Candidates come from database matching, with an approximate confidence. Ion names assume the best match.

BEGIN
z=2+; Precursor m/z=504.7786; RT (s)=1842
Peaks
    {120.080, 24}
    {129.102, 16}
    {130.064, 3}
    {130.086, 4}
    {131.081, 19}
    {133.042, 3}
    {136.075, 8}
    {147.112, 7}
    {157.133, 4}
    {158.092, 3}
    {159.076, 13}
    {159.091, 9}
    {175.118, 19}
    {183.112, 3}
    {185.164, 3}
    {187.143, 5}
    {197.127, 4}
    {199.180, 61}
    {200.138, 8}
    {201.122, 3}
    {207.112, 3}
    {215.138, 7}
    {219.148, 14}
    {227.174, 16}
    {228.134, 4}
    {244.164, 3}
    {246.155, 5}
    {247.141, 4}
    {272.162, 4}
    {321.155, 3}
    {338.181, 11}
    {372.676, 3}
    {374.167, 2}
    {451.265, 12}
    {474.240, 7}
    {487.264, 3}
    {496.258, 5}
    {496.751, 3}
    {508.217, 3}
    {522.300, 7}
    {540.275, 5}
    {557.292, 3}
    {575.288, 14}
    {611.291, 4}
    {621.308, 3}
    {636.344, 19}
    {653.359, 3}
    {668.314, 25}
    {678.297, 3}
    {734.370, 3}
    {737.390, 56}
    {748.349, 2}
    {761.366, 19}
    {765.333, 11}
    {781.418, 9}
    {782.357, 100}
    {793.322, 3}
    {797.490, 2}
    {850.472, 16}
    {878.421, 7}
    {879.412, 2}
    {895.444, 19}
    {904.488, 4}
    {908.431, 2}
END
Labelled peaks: 175.118 y1; 338.181 y2; 451.265 y3; 522.300 y4; 636.344 y5; 737.390 y6; 850.472 y7; 159.076 b2; 272.162 b3; 158.092 y1-NH3; 321.155 y2-NH3; 904.488 y8-NH3; 540.275 b6-H2O; 653.359 b7-H2O; 131.081 a2; 244.164 a3; 496.258 precursor-NH3(2+); 136.075 immonium Y
Assignment: SAITNALYR, 99%
Modifications: none
Mass error: +2.6 ppm
Cleavages seen: 7 of 8
Neutral mass: 1007.543 Da
Order not shown by the fragments: S1-A2

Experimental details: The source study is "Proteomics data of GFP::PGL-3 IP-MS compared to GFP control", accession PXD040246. Organism: Caenorhabditis elegans. The sample: material: embryos; treatment: heat stress (26 °C); extract: GFP-Trap immunoprecipitation. The peptides result from digestion with trypsin. Fragmentation by HCD; spectra measured on Orbitrap Exploris 480.